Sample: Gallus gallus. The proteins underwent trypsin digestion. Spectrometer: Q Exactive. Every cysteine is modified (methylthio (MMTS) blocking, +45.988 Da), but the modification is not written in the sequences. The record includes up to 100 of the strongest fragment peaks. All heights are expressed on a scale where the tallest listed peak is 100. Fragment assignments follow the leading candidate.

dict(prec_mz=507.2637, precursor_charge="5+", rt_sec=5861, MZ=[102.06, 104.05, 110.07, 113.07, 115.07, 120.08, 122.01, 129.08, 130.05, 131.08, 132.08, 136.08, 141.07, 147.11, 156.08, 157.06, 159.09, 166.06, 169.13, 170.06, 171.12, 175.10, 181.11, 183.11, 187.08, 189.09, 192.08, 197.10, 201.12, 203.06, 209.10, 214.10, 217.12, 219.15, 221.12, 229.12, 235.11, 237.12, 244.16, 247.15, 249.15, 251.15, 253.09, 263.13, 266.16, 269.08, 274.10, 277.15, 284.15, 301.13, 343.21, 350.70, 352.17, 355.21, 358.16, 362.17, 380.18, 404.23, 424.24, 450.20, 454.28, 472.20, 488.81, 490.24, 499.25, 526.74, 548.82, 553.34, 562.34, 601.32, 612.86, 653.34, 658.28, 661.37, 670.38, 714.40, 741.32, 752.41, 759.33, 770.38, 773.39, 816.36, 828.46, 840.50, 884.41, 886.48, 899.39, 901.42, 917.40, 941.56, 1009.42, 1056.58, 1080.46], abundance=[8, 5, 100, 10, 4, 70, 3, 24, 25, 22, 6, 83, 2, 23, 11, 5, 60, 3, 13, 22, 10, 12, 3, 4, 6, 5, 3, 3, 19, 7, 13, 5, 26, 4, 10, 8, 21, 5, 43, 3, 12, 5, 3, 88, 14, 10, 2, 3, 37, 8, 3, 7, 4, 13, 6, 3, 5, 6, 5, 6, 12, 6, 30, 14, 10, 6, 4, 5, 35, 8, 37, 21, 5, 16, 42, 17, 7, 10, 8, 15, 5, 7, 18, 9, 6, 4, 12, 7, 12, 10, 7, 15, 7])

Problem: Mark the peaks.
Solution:
102.06 Imm-E
110.07 Imm-H
120.08 Imm-F
131.08 a2
136.08 Imm-Y
141.07 b2-18
147.11 y1
266.16 y2-18
274.10 b3
355.21 y3
358.16 internal DEL
450.20 b8-18^2
454.28 y4
488.81 y9^2
562.34 y10^2
612.86 y11^2
661.37 y12-18^2
670.38 y12^2
816.36 b7
899.39 b8-18
917.40 b8
1056.58 y18-18^2
1080.46 b9

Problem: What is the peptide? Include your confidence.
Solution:
- ASDELHYTYLDTFGRPVIVAHK	0.99

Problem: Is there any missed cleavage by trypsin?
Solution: No.

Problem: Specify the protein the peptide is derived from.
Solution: Dolichyl-diphosphooligosaccharide--protein glycosyltransferase subunit 1 (A0A8V1AFT8), residues 477 to 498; it is shared, with other genes numbering 1.

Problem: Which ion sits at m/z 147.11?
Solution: That peak, m/z 147.11, is y1: the last residue (K), charge 1+.

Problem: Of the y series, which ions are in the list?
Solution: y1, y3, y4, y9, y10, y11 and y12.